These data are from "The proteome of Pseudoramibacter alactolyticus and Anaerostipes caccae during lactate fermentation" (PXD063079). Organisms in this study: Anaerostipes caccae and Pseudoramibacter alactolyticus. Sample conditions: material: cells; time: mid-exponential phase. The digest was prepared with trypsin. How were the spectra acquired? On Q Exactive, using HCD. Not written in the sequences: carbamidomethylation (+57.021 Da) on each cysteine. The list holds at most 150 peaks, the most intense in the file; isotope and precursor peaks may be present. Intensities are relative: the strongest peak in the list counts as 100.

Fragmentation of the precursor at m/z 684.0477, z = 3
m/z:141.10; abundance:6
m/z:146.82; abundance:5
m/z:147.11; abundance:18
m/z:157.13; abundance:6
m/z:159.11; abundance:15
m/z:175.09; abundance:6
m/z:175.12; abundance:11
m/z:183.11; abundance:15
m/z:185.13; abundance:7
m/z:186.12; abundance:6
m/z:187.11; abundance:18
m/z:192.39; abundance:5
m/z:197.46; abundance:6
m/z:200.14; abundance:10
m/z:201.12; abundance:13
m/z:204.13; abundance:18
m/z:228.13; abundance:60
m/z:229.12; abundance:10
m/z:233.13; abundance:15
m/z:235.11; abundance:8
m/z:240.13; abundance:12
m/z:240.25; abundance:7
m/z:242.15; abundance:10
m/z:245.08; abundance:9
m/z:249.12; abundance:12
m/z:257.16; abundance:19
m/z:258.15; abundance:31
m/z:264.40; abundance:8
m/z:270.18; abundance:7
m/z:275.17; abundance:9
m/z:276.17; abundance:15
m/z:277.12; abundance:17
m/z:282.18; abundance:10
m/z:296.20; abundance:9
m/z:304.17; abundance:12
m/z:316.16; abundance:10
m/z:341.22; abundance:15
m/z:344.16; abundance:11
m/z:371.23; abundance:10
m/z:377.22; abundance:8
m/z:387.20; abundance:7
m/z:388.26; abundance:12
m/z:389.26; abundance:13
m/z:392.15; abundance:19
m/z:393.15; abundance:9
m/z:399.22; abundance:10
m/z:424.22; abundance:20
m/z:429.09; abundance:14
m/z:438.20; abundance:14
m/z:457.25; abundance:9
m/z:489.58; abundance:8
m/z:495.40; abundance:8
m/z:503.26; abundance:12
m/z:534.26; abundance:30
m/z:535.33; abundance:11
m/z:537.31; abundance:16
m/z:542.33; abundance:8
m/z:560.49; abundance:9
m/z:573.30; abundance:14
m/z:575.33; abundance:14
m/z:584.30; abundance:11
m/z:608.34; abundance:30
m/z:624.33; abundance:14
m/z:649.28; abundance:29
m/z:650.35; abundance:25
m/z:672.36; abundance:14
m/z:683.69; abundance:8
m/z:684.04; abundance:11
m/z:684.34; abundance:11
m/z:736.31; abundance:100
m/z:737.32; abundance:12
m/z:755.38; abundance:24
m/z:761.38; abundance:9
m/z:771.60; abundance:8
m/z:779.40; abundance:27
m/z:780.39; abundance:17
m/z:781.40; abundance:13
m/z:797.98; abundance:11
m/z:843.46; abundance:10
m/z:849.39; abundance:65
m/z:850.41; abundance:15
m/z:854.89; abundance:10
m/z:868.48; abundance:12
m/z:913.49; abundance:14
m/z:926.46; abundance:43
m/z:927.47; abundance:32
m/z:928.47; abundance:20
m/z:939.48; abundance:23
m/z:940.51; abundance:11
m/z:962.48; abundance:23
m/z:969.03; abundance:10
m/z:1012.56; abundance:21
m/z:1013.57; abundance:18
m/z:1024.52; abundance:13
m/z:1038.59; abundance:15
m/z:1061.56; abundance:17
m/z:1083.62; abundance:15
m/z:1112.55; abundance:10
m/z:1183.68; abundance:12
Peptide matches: {"LNIVTDKEVVAIM[+15.9949]ALGYGK": "secure"}
Precursor mass error: +1.6 ppm; Share of listed intensity explained: 25%; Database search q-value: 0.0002; From protein: Nitroreductase family protein (ANACAC_00988, B0MBG7); Taxon: Anaerostipes caccae; Residues the ladder does not order: V4-E8, G16-Y17
Labelled peaks: b2 = 228.13; y6 = 608.34; y7 = 755.38; y9 = 939.48; b9 = 1012.56; y4 = 424.22; y1 = 147.11; b9 13C = 1013.57; y2 = 204.13; y2-NH3 = 187.11; y5 = 537.31; y10 = 1038.59; b3 = 341.22; b8 = 913.49; y8 = 868.48; a2 = 200.14; y18^2+ = 969.03; internal EVVA = 399.22; internal ALG = 242.15; b8^2+ = 457.25; internal VVA = 270.18; y2-H2O = 186.12